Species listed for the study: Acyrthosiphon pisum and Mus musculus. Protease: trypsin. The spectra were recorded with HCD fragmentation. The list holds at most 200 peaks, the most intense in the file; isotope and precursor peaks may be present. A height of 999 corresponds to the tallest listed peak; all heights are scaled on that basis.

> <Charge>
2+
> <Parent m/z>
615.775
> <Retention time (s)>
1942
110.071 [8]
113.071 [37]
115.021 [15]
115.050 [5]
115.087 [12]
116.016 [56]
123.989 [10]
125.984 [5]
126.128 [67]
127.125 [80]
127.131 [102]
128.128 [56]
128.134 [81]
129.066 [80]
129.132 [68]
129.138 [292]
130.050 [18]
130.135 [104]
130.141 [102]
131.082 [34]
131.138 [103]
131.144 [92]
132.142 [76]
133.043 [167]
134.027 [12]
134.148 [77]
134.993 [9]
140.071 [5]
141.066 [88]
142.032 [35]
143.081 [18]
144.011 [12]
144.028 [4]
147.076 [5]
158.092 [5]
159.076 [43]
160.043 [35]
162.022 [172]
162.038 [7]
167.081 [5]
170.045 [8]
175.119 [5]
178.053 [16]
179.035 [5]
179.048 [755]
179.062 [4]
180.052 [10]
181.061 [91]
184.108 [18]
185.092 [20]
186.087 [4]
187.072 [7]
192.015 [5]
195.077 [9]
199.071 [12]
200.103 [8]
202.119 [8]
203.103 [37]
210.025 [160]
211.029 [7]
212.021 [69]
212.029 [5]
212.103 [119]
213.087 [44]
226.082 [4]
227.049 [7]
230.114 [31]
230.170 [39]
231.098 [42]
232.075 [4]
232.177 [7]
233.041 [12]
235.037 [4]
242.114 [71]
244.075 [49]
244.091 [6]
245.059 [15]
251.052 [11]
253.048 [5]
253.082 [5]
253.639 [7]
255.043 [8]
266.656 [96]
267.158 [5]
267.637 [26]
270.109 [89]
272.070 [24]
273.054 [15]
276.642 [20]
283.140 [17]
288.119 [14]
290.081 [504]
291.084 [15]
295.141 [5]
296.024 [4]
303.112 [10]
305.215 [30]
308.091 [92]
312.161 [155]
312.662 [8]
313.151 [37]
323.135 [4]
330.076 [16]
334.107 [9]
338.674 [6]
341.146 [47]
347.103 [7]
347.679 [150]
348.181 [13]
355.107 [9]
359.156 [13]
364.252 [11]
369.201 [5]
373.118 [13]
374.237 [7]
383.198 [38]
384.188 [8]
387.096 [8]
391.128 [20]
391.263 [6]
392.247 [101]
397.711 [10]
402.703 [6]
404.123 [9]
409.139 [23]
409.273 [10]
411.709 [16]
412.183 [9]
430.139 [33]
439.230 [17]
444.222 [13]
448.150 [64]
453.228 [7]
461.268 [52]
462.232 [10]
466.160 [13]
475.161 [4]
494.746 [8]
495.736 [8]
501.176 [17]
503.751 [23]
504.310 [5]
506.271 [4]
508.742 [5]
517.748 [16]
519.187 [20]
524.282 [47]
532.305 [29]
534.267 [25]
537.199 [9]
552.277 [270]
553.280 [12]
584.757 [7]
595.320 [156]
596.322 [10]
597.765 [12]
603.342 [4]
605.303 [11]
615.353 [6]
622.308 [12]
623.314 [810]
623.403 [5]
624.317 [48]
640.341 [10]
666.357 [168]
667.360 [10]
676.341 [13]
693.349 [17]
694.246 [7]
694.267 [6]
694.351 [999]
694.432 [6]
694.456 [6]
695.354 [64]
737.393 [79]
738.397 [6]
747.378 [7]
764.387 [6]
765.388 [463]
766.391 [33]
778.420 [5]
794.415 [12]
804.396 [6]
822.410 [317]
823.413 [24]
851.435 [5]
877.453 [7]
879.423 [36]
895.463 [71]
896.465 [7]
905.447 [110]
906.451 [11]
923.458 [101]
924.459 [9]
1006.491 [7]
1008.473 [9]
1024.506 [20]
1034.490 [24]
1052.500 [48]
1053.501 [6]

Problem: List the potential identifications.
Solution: [+304.2071]-SC[+57.0215]AAAGTEC[+57.0215] [0.99]

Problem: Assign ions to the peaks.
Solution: 115.087 int. AA-CO, 126.128 tag reporter, 127.125 tag reporter, 127.131 tag reporter, 128.128 tag reporter, 128.134 tag reporter, 129.066 int. AG, 129.132 tag reporter, 129.138 tag reporter, 130.135 tag reporter, 130.141 tag reporter, 131.082 int. GT-CO, 131.138 tag reporter, 131.144 tag reporter, 132.142 tag reporter, 133.043 imm(C(cam)), 134.148 tag reporter, 141.066 int. GT-H2O, 143.081 int. AA, 159.076 int. GT, 179.048 y1, 180.052 y1 M+1, 200.103 int. AAG, 203.103 int. TE-CO, 212.103 int. AGT-H2O, 213.087 int. TE-H2O, 230.114 int. AGT, 231.098 int. TE, 232.075 int. C[+57.0215]A, 270.109 int. GTE-H2O, 288.119 int. GTE, 290.081 y2-H2O, 291.084 y2-H2O M+1, 303.112 int. C[+57.0215]AA, 305.215 cleaved tag, 308.091 y2, 359.156 int. AGTE, 364.252 a1, 391.128 y3-H2O, 392.247 b1, 409.139 y3, 448.150 y4-H2O, 466.160 y4, 519.187 y5-H2O, 524.282 a2, 534.267 b2-H2O, 537.199 y5, 552.277 b2, 553.280 b2 M+1, 595.320 a3, 596.322 a3 M+1, 605.303 b3-H2O, 623.314 b3, 624.317 b3 M+1, 666.357 a4, 667.360 a4 M+1, 676.341 b4-H2O, 694.351 b4, 695.354 b4 M+1, 737.393 a5, 738.397 a5 M+1, 747.378 b5-H2O, 765.388 b5, 766.391 b5 M+1, 794.415 a6, 804.396 b6-H2O, 822.410 b6, 823.413 b6 M+1, 895.463 a7, 896.465 a7 M+1, 905.447 b7-H2O, 906.451 b7-H2O M+1, 923.458 b7, 924.459 b7 M+1, 1024.506 a8, 1034.490 b8-H2O, 1052.500 b8, 1053.501 b8 M+1